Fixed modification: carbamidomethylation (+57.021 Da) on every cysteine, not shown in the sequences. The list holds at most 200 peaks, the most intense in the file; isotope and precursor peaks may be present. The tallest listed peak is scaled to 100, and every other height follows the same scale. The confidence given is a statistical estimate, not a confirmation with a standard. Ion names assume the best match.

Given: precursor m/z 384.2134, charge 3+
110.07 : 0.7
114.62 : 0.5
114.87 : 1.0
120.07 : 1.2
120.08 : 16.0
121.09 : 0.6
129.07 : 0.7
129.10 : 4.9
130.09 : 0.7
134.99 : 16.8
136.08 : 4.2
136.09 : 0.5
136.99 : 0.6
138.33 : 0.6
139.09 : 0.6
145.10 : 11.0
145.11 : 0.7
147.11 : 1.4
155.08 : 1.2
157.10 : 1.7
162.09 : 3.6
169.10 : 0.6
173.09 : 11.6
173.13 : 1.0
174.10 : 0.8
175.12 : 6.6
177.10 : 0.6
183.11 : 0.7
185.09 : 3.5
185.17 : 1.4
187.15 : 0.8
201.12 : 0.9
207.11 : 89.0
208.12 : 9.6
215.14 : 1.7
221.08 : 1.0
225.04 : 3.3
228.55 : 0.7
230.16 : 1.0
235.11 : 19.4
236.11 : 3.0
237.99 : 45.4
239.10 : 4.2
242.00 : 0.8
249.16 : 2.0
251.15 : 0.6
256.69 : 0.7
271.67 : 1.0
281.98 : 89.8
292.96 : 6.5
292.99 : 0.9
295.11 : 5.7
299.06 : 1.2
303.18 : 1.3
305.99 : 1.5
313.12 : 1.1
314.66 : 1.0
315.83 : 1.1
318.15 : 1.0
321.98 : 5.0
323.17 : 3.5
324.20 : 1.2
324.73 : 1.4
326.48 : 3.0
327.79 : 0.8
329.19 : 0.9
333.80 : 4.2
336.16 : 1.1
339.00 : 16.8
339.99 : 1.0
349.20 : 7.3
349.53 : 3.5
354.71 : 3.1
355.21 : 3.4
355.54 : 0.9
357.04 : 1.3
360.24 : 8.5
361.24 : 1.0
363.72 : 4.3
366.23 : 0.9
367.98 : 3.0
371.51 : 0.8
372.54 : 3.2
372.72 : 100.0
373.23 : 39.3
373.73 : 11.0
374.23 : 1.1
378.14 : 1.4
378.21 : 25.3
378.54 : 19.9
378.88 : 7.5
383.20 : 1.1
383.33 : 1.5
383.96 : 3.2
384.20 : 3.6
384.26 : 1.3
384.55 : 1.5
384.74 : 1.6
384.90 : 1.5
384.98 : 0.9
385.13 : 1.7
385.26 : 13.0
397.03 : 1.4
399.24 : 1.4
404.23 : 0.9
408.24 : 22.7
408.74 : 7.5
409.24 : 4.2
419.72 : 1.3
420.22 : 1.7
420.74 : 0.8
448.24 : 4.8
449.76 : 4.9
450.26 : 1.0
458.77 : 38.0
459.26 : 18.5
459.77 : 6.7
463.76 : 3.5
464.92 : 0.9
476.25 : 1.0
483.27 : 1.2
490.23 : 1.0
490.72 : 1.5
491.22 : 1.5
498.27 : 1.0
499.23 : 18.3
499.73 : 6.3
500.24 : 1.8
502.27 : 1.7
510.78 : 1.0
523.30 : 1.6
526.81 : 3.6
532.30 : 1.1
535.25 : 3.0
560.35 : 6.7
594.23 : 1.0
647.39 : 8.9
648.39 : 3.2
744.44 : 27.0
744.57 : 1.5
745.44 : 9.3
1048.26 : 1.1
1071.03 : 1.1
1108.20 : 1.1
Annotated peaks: 175.12 y1+ +R, 360.24 y3+ +GK, 230.16 y4++ +V, 560.35 y5+ +T, 647.39 y6+ +S, 324.20 y6++, 744.44 y7+ +P, 372.72 y7++, 408.24 y8++ +A, 458.77 y9++ +T, 532.30 y10++ +F, 235.11 b2+ +SF, 336.16 b3+ +T, 271.67 y5-H2O++, 363.72 y7-H2O++, 399.24 y8-H2O++, 449.76 y9-H2O++, 450.26 y9-NH3++, 523.30 y10-H2O++, 318.15 b3-H2O+, 207.11 a2+, 378.21 p-H2O+++, 129.10 internal VG-CO, 145.10 internal TA-CO, 155.08 internal TA-H2O, 157.10 internal VG, 169.10 internal AP, 173.09 internal TA, 173.13 internal TV-CO, 183.11 internal TV-H2O, 185.09 internal PS, 201.12 internal TV, 120.08 imm F, 121.09 imm F 13C, 174.10 internal TA 13C, 208.12 a2+ 13C, 236.11 b2+ 13C, 361.24 y3+ 13C, 373.23 y7++ 13C, 373.73 y7++ 13C2, 378.54 p-H2O+++ 13C, 378.88 p-H2O+++ 13C2, 408.74 y8++ 13C, 409.24 y8++ 13C2, 648.39 y6+ 13C, 745.44 y7+ 13C
Candidate: SFTAPSTVGKR
Chance of being right: 0.99
Theoretical neutral mass: 1149.6142 Da | Precursor error: +3.6 ppm | Matched intensity: 58% | From protein: Poly(A)-specific ribonuclease PARN (PARN, O95453) | Protein positions: 557-567 | Protein's organism: Homo sapiens | Measured neutral mass: 1149.618 Da | Order not shown by the fragments: G9-K10

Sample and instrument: Source organism: Homo sapiens. Fragment ions were generated by HCD.